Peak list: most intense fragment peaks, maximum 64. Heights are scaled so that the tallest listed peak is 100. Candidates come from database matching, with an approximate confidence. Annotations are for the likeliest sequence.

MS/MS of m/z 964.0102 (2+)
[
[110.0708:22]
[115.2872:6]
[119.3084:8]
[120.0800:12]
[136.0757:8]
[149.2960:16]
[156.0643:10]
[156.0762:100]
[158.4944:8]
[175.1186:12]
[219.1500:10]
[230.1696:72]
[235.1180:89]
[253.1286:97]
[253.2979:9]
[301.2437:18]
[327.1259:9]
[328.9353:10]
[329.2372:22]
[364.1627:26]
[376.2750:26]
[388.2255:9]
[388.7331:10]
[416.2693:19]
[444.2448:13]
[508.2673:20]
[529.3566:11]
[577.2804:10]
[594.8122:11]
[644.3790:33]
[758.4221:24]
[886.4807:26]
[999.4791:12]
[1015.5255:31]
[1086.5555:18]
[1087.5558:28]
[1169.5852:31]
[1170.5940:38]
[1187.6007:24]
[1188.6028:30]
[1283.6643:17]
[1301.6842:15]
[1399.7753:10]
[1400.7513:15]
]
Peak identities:
156.0762 y1 +H
253.1286 y2 +P
1169.5852 y10
329.2372 b1 +[TMT6plex]-V
416.2693 b2 +S
529.3566 b3 +L
644.3790 b4 +D
758.4221 b5 +N
886.4807 b6 +Q
1015.5255 b7 +E
1086.5555 b8 +A
1187.6007 b9 +T
235.1180 y2-H2O
364.1627 y3-NH3
1283.6643 b10-NH3
301.2437 a1
110.0708 imm. H
120.0800 imm. F
230.1696 tag ion
1170.5940 y10 iso1
1188.6028 b9 iso1
Peptide: [TMT6plex]-VSLDNQEATIVFQPH - 0.99
Mods: a TMT 6/10/11-plex tag on the N-terminus | Elemental formula: C83[13C]4H136N21[15N]O27 | Calculated monoisotopic mass: 1926.0050 Da | Intensity explained: 72% | Bond coverage: 11 of 14 | Protein: Copper-transporting ATPase 1 (Atp7a, Q64430) | Observed mass: 1926.006 Da | Specificity: one end was not made by the enzyme

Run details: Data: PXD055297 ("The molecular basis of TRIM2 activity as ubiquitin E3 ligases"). Species listed for the study: Homo sapiens and Mus musculus. Conditions of this sample: method: TMT isobaric labelling, high pH reversed-phase fractionation, nanoLC-MS/MS DDA; fraction: fraction 11. Digestion was done with trypsin. Acquired with HCD fragmentation.